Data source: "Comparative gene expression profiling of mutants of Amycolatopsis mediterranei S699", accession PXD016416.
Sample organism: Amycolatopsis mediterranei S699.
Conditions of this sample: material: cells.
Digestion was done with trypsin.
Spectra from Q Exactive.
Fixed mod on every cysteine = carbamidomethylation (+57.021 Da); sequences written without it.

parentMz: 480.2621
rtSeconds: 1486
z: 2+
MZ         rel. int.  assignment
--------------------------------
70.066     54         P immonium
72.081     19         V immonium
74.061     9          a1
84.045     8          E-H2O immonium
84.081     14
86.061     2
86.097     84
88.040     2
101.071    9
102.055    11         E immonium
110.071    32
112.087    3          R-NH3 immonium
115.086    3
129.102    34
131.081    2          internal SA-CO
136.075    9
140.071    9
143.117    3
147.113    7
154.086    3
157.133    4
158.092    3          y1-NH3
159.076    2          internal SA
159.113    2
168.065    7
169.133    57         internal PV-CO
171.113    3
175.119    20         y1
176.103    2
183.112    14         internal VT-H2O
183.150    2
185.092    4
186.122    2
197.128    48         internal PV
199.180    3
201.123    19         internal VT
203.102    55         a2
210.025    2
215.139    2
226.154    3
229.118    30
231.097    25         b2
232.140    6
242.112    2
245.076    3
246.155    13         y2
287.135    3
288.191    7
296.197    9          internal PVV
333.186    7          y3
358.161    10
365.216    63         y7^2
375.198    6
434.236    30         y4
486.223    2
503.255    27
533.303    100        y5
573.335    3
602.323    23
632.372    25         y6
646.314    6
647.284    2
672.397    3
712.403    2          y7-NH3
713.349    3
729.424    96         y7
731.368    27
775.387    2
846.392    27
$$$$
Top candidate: TEPVVTSAR, probability 99%
PTMs: none | Molecular formula: C40H70N12O15 | Theoretical neutral mass: 958.5084 Da | Mass error: +1.3 ppm | Backbone bonds with an ion: 7 of 8 | Protein match: Oxidoreductase (RAM_02830, A0A9R0U600) | Order not shown by the fragments: T1-E2
Looks chimeric with: LDEVQEAR (2+), giving 229.118: b2; 358.161: b3; 375.198: y3; 503.255: y4; 602.323: y5; 731.368: y6; 846.392: y7